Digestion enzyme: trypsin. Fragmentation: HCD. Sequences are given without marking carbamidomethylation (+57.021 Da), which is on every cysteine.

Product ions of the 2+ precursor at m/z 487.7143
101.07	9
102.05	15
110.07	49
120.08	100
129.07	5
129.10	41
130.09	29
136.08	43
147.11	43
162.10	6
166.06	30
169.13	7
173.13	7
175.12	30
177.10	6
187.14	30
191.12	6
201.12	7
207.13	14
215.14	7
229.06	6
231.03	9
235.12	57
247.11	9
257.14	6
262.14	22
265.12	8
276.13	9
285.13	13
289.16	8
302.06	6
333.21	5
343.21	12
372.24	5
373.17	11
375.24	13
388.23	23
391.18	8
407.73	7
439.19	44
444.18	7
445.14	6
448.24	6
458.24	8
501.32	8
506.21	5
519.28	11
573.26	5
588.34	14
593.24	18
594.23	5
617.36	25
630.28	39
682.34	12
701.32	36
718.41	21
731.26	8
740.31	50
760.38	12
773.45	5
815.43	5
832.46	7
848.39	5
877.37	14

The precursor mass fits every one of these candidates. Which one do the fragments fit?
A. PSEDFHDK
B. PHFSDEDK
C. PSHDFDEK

It is B, PHFSDEDK.

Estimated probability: 99%
Identified fragments: imm(E) at 102.05 | imm(H) at 110.07 | imm(F) at 120.08 | y1-H2O at 129.10 | y1-NH3 at 130.09 | y1 at 147.11 | a2 at 207.13 | b2 at 235.12 | y2 at 262.14 | int HF at 285.13 | y3-H2O at 373.17 | y3 at 391.18 | y7²⁺ at 439.19 | y4 at 506.21 | y5 at 593.24 | y6 at 740.31 | y7 at 877.37